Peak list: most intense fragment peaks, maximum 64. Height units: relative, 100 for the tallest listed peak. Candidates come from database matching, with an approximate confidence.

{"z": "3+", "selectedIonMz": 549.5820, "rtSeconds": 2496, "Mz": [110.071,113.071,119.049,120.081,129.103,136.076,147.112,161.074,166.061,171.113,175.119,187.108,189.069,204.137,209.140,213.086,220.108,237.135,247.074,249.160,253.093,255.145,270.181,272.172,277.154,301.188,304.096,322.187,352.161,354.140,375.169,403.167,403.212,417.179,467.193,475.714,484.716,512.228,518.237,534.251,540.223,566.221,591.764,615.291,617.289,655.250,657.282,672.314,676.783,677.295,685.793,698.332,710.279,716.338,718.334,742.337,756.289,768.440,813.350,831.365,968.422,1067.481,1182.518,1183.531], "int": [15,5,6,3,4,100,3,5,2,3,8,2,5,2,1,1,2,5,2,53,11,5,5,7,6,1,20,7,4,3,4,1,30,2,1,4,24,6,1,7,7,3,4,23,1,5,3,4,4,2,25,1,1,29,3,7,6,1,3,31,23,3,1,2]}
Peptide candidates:
1. YLGMDVHDTPDMPR, probability 0.99
Calculated mass: 1645.7229 Da; Mass error: +0.8 ppm; Explained intensity: 84%; Cleavages seen: 13 of 13; Protein: Xaa-Pro aminopeptidase 3 (XPNPEP3, Q9NQH7); Order not fixed by the main ion series: none
Annotation: 175.119 -> y1, 272.172 -> y2, 403.212 -> y3, 518.237 -> y4, 615.291 -> y5, 716.338 -> y6, 831.365 -> y7, 968.422 -> y8, 484.716 -> y8++, 1067.481 -> y9, 534.251 -> y9++, 1182.518 -> y10, 591.764 -> y10++, 657.282 -> y11++, 685.793 -> y12++, 742.337 -> y13++, 277.154 -> b2, 255.145 -> y2-NH3, 698.332 -> y6-H2O, 813.350 -> y7-H2O, 475.714 -> y8-H2O++, 676.783 -> y12-H2O++, 249.160 -> a2, 161.074 -> int. GM-CO, 171.113 -> int. LG, 189.069 -> int. GM, 209.140 -> int. VH-CO, 213.086 -> int. PD, 237.135 -> int. VH, 247.074 -> int. MD, 253.093 -> int. HD, 304.096 -> int. GMD, 352.161 -> int. DVH, 354.140 -> int. HDT, 403.167 -> int. GMDV, 417.179 -> int. LGMD, 110.071 -> H immonium, 136.076 -> Y immonium

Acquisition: Taxonomy: Homo sapiens. Dissociation method: HCD.